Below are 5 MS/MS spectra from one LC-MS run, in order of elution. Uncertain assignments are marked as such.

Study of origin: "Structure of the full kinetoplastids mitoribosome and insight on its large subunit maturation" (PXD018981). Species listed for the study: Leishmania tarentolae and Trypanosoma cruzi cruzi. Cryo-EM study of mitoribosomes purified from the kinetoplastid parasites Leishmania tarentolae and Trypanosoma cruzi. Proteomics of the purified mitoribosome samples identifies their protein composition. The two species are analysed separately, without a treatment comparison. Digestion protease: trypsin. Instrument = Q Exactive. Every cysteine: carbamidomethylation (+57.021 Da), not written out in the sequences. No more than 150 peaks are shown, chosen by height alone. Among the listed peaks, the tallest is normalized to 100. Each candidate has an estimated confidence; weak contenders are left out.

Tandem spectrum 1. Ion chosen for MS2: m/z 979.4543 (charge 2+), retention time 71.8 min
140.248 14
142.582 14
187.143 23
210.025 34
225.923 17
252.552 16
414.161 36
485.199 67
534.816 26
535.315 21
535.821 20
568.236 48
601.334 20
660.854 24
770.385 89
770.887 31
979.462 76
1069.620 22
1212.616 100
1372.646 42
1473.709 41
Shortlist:
#1 [Gln->pyro-Glu]-QSSQATCPESGQLYYKK, probable
Assigned peaks:
601.334  y4
1212.616  y10
1372.646  y11
1473.709  y12
414.161  b4
485.199  b5
568.236  b6-H2O

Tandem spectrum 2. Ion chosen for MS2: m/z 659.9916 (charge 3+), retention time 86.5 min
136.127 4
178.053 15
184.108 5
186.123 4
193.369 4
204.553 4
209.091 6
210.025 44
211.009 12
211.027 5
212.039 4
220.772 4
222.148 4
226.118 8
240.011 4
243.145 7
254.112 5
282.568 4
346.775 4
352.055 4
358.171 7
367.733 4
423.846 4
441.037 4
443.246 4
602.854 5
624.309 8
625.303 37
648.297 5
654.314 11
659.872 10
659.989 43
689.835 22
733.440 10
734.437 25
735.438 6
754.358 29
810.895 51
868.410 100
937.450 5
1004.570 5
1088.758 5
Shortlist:
#1 NKDIEMSIEEESLRER, probable
Assigned peaks:
624.309  y10(2+)
689.835  y11(2+)
754.358  y12(2+)
810.895  y13(2+)
868.410  y14(2+)
243.145  b2
358.171  b3
226.118  b2-NH3
654.314  precursor-NH3(3+)
659.989  precursor(3+)

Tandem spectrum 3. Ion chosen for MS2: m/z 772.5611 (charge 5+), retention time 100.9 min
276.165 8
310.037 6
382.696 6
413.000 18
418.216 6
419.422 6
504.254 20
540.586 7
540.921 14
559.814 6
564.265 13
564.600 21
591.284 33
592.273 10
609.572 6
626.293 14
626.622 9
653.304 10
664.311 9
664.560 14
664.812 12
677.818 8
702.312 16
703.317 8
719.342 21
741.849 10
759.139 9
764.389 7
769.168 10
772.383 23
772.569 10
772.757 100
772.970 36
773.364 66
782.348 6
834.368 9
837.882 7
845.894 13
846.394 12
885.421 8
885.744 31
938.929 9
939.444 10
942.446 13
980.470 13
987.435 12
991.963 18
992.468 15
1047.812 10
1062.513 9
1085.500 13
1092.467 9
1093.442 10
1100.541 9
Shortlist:
#1 KVDHFHANNQYQHAWPLLSHDDLGNSDQSNNTR, probable
Assigned peaks:
276.165  y2
504.254  y4
591.284  y5
719.342  y6
834.368  y7
1092.467  y10
991.963  y18(2+)
764.389  b6
382.696  b6(2+)
418.216  b7(2+)
677.818  b11(2+)
741.849  b12(2+)
540.586  b13(3+)
845.894  b14(2+)
564.265  b14(3+)
938.929  b15(2+)
626.293  b15(3+)
1100.541  b18(2+)
885.421  b22(3+)
702.312  y6-NH3
769.168  precursor-NH3(5+)
540.921  b13(3+) 13C
564.600  b14(3+) 13C
626.622  b15(3+) 13C
703.317  y6-NH3 13C
846.394  b14(2+) 13C
992.468  y18(2+) 13C

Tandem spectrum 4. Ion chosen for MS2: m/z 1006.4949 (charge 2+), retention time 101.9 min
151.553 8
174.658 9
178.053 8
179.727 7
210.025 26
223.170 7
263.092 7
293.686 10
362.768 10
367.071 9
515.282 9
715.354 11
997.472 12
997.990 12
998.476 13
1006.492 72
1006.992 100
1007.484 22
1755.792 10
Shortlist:
#1 KKEEAEQLWTQYMAEK, possible
Assigned peaks:
1755.792  y14
515.282  b4
715.354  b6
997.472  precursor-H2O(2+)
997.990  precursor-NH3(2+)
1006.492  precursor(2+)
1006.992  precursor(2+) 13C
1007.484  precursor(2+) 13C2

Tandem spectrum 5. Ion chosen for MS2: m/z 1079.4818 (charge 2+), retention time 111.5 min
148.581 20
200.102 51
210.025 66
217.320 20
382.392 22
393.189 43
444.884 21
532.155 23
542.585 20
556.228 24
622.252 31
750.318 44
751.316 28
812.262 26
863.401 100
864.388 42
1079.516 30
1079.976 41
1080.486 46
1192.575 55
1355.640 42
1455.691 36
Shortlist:
#1 GAAVDCETYNTLLQNDSMR, probable
Assigned peaks:
393.189  y3
622.252  y5
750.318  y6
863.401  y7
1455.691  y12
200.102  b3
751.316  y6 13C